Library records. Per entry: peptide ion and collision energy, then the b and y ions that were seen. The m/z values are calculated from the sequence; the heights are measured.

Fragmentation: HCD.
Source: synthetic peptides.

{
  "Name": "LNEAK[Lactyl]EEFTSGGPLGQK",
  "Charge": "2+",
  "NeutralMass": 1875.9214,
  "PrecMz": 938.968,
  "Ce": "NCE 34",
  "peak_list": [[1249.606,1.000,"y12+"],[991.521,0.891,"y10+"],[743.405,0.851,"y8+"],[228.134,0.800,"b2+"],[844.452,0.750,"y9+"],[1120.563,0.746,"y11+"],[357.177,0.601,"b3+"],[656.373,0.599,"y7+"],[1449.722,0.495,"y13+"],[332.193,0.468,"y3+"],[542.330,0.467,"y5+"],[599.351,0.385,"y6+"],[1520.759,0.253,"y14+"],[428.214,0.228,"b4+"],[147.113,0.221,"y1+"],[628.330,0.119,"b5+"],[275.171,0.079,"y2+"],[757.373,0.066,"b6+"],[1335.606,0.056,"b12+"],[886.415,0.045,"b7+"]]
}

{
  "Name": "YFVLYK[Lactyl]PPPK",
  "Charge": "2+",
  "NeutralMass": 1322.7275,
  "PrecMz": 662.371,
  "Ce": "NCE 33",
  "peak_list": [[438.271,1.000,"y4+"],[311.139,0.500,"b2+"],[341.218,0.248,"y3+"],[914.535,0.227,"y7+"],[1013.603,0.197,"y8+"],[801.451,0.153,"y6+"],[638.387,0.119,"y5+"],[244.166,0.113,"y2+"],[410.207,0.106,"b3+"],[147.113,0.060,"y1+"],[523.292,0.017,"b4+"],[1160.671,0.013,"y9+"]]
}

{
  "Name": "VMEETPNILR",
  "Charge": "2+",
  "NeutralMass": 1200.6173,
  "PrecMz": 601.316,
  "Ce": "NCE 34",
  "peak_list": [[971.516,1.000,"y8+"],[612.383,0.587,"y5+"],[842.473,0.389,"y7+"],[713.430,0.381,"y6+"],[231.116,0.194,"b2+"],[175.119,0.173,"y1+"],[1102.556,0.166,"y9+"],[288.203,0.072,"y2+"],[306.695,0.069,"y5++"],[360.159,0.048,"b3+"],[515.330,0.031,"y4+"],[401.287,0.026,"y3+"],[357.219,0.019,"y6++"],[489.201,0.012,"b4+"]]
}

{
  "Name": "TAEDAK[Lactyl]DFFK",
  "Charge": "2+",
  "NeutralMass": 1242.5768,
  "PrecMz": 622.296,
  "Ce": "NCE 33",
  "peak_list": [[173.092,1.000,"b2+"],[1071.499,0.956,"y8+"],[942.457,0.736,"y7+"],[827.430,0.520,"y6+"],[556.277,0.516,"y4+"],[441.250,0.398,"y3+"],[756.393,0.346,"y5+"],[294.181,0.272,"y2+"],[147.113,0.217,"y1+"],[1142.536,0.186,"y9+"],[414.219,0.070,"y6++"],[417.162,0.064,"b4+"],[302.135,0.049,"b3+"],[488.199,0.021,"b5+"]]
}

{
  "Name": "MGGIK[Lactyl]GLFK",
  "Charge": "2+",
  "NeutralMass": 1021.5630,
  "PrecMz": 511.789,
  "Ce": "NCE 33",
  "peak_list": [[891.530,1.000,"y8+"],[664.403,0.554,"y5+"],[834.508,0.365,"y7+"],[464.287,0.359,"y4+"],[147.113,0.294,"y1+"],[246.091,0.243,"b3+"],[189.069,0.218,"b2+"],[294.181,0.216,"y2+"],[777.487,0.087,"y6+"],[389.247,0.065,"y6++"],[359.175,0.054,"b4+"],[407.265,0.048,"y3+"],[417.758,0.035,"y7++"],[446.269,0.028,"y8++"],[332.705,0.023,"y5++"]]
}

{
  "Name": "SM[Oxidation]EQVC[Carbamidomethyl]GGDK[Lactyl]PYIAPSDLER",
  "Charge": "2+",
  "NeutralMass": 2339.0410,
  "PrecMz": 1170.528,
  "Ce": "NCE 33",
  "peak_list": [[716.357,1.000,"y6+"],[787.394,0.931,"y7+"],[1160.595,0.840,"y10+"],[417.246,0.406,"y3+"],[1360.711,0.354,"y11+"],[235.075,0.321,"b2+"],[492.176,0.274,"b4+"],[175.119,0.212,"y1+"],[364.117,0.198,"b3+"],[900.479,0.188,"y8+"],[1589.781,0.186,"y14+"],[1063.542,0.151,"y9+"],[591.244,0.129,"b5+"]]
}